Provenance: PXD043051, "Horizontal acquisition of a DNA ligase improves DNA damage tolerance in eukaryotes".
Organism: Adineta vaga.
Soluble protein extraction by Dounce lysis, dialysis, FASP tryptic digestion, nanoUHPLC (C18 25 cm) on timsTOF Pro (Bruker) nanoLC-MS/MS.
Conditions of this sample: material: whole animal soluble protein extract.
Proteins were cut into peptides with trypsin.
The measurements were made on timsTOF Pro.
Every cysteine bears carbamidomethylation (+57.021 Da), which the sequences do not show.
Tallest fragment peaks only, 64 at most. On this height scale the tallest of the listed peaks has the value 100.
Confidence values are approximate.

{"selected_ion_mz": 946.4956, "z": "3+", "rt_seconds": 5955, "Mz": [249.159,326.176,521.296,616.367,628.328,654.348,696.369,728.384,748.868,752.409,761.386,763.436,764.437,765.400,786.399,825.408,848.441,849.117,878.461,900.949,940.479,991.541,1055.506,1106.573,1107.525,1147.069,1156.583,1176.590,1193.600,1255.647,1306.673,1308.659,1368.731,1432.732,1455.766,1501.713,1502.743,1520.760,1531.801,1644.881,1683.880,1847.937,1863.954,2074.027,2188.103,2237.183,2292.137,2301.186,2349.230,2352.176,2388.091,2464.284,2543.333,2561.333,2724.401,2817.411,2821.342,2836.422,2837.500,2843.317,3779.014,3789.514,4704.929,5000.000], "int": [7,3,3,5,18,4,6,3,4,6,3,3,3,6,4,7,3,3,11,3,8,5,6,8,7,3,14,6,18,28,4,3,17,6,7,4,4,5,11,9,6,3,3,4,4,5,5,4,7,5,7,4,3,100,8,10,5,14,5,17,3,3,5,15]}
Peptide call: LYPDIPRPFAFDVLSDLDFELLNK
Conf.: almost certain
Modifications: none; Monoisotopic mass: 2836.4687 Da; Error: -1.3 ppm; Intensity explained: 45%; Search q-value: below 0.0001; Measured neutral mass: 2836.465 Da
Marked peaks: [(616.367, "y5"), (763.436, "y6"), (878.461, "y7"), (991.541, "y8"), (1106.573, "y9"), (1193.600, "y10"), (1306.673, "y11"), (1520.760, "y13"), (2349.230, "y20"), (2561.333, "y22"), (2724.401, "y23"), (1432.732, "b12"), (1531.801, "b13"), (1644.881, "b14"), (2464.284, "b21"), (1176.590, "y10-NH3"), (825.408, "y14-H2O²⁺"), (2543.333, "y22-H2O"), (249.159, "a2"), (940.479, "precursor-H2O³⁺")]